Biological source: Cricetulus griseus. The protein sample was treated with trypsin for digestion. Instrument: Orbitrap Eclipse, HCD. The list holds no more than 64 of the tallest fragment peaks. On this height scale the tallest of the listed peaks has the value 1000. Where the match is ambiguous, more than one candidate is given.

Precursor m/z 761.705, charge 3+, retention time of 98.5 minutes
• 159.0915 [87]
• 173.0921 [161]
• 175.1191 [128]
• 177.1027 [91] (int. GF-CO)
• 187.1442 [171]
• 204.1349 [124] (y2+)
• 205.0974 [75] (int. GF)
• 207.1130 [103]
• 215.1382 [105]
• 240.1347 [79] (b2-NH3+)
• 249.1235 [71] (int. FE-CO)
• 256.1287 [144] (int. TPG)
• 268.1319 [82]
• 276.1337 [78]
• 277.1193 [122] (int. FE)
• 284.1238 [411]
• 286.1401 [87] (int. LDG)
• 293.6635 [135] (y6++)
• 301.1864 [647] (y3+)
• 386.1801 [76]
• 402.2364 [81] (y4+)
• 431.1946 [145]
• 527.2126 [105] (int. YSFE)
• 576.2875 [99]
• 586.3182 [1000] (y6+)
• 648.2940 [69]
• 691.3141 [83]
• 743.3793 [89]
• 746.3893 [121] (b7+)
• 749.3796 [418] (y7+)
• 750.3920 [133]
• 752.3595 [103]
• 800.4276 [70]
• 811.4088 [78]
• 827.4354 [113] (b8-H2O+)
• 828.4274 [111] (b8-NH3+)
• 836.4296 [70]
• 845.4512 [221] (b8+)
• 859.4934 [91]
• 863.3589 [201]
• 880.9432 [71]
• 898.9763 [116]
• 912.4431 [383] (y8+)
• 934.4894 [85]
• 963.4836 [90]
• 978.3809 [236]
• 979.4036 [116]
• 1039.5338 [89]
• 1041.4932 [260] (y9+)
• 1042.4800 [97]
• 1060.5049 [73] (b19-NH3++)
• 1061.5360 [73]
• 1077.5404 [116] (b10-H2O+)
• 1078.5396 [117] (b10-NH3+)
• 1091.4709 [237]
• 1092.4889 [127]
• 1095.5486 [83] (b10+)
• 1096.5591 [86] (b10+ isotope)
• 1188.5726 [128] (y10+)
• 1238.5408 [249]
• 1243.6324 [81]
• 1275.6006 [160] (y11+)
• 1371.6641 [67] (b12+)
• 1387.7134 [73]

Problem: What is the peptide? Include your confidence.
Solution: QKGFLDGVYSFEYYPSTPGK [99%]